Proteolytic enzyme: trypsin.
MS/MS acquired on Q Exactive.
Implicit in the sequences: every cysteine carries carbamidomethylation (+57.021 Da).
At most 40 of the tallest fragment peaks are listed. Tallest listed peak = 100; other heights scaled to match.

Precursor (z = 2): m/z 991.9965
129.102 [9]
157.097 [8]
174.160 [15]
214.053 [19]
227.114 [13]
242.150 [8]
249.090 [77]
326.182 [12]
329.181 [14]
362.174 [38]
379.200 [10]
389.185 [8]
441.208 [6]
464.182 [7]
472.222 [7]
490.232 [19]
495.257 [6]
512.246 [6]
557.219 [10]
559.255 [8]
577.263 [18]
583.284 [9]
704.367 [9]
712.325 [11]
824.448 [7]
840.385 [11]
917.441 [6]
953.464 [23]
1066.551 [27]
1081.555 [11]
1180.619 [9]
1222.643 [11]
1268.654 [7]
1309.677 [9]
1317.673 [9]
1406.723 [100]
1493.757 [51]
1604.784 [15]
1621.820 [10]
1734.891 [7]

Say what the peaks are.
227.11 is y2 | 326.18 is y3 | 441.21 is y4 | 512.25 is y5 | 583.28 is y6 | 712.33 is y7 | 840.39 is y8 | 953.46 is y9 | 1066.55 is y10 | 1222.64 is y12 | 1309.68 is y13 | 1406.72 is y14 | 1493.76 is y15 | 1621.82 is y16 | 1734.89 is y17 | 249.09 is b2 | 362.17 is b3 | 490.23 is b4 | 577.26 is b5 | 917.44 is b9 | 1604.78 is y16-NH3 | 472.22 is b4-H2O | 559.26 is b5-H2O | 129.10 is internal GV-CO | 157.10 is internal GV | 242.15 is internal IQ | 329.18 is internal IQS | 389.19 is internal M[Oxidation]IQ

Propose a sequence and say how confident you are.
- TM[Oxidation]IQSPSGVILQEAADVHA, 99%

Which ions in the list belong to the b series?
b2, b3, b4, b5 and b9.

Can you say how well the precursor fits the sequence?
Against the calculated m/z of 991.9962, the error is +0.3 ppm.

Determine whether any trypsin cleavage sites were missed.
No.

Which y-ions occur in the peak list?
y2, y3, y4, y5, y6, y7, y8, y9, y10, y12, y13, y14, y15, y16 and y17.